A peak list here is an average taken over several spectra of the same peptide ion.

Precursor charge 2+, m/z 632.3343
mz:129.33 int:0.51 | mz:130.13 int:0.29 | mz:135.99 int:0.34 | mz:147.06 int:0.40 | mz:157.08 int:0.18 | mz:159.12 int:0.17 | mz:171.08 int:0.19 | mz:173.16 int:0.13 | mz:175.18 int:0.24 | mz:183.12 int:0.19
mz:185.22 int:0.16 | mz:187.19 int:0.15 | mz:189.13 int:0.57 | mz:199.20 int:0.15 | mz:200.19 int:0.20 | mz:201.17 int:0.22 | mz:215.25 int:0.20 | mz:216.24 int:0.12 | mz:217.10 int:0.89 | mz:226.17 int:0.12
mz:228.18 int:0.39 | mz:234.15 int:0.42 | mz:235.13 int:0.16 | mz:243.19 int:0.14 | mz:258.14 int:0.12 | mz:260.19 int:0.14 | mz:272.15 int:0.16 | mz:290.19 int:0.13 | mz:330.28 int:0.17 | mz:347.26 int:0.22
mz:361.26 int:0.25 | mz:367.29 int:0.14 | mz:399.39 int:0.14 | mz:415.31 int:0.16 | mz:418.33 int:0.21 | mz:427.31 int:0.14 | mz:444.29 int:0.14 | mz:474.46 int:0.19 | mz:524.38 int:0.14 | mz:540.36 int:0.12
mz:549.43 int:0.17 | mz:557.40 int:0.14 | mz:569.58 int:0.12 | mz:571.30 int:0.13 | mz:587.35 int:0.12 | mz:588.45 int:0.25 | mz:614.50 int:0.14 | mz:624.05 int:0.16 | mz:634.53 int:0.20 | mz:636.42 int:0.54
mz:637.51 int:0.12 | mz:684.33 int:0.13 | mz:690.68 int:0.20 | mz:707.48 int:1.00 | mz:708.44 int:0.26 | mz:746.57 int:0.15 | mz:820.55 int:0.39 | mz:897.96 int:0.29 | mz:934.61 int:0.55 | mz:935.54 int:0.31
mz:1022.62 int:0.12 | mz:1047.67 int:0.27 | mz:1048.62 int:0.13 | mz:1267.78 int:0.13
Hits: {"SEINLASMAISK": "99%"}
PTMs: none
Formula: C53H94N14O19S
Marked peaks:
mz:129.33 int:0.51 <n/a> | mz:130.13 int:0.29 <n/a> | mz:135.99 int:0.34 <n/a> | mz:147.06 int:0.40 <y1> | mz:157.08 int:0.18 <n/a> | mz:159.12 int:0.17 <n/a> | mz:171.08 int:0.19 <n/a> | mz:173.16 int:0.13 <n/a> | mz:175.18 int:0.24 <n/a> | mz:183.12 int:0.19 <n/a>
mz:185.22 int:0.16 <n/a> | mz:187.19 int:0.15 <n/a> | mz:189.13 int:0.57 <a2> | mz:199.20 int:0.15 <b2-H2O> | mz:200.19 int:0.20 <n/a> | mz:201.17 int:0.22 <n/a> | mz:215.25 int:0.20 <n/a> | mz:216.24 int:0.12 <n/a> | mz:217.10 int:0.89 <b2> | mz:226.17 int:0.12 <n/a>
mz:228.18 int:0.39 <n/a> | mz:234.15 int:0.42 <y2> | mz:235.13 int:0.16 <n/a> | mz:243.19 int:0.14 <n/a> | mz:258.14 int:0.12 <n/a> | mz:260.19 int:0.14 <n/a> | mz:272.15 int:0.16 <n/a> | mz:290.19 int:0.13 <n/a> | mz:330.28 int:0.17 <b3> | mz:347.26 int:0.22 <y3>
mz:361.26 int:0.25 <n/a> | mz:367.29 int:0.14 <n/a> | mz:399.39 int:0.14 <n/a> | mz:415.31 int:0.16 <n/a> | mz:418.33 int:0.21 <y4> | mz:427.31 int:0.14 <b4-NH3> | mz:444.29 int:0.14 <b4> | mz:474.46 int:0.19 <n/a> | mz:524.38 int:0.14 <y10^2> | mz:540.36 int:0.12 <b5-NH3>
mz:549.43 int:0.17 <y5> | mz:557.40 int:0.14 <b5> | mz:569.58 int:0.12 <n/a> | mz:571.30 int:0.13 <n/a> | mz:587.35 int:0.12 <n/a> | mz:588.45 int:0.25 <n/a> | mz:614.50 int:0.14 <n/a> | mz:624.05 int:0.16 <n/a> | mz:634.53 int:0.20 <n/a> | mz:636.42 int:0.54 <y6>
mz:637.51 int:0.12 <y6+i> | mz:684.33 int:0.13 <n/a> | mz:690.68 int:0.20 <n/a> | mz:707.48 int:1.00 <y7> | mz:708.44 int:0.26 <y7+i> | mz:746.57 int:0.15 <n/a> | mz:820.55 int:0.39 <y8> | mz:897.96 int:0.29 <n/a> | mz:934.61 int:0.55 <y9> | mz:935.54 int:0.31 <y9+i>
mz:1022.62 int:0.12 <n/a> | mz:1047.67 int:0.27 <y10> | mz:1048.62 int:0.13 <y10+i> | mz:1267.78 int:0.13 <n/a>

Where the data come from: Material from Zea mays was analysed. Frag. method: HCD. Fragment tolerance: 0.5 m/z.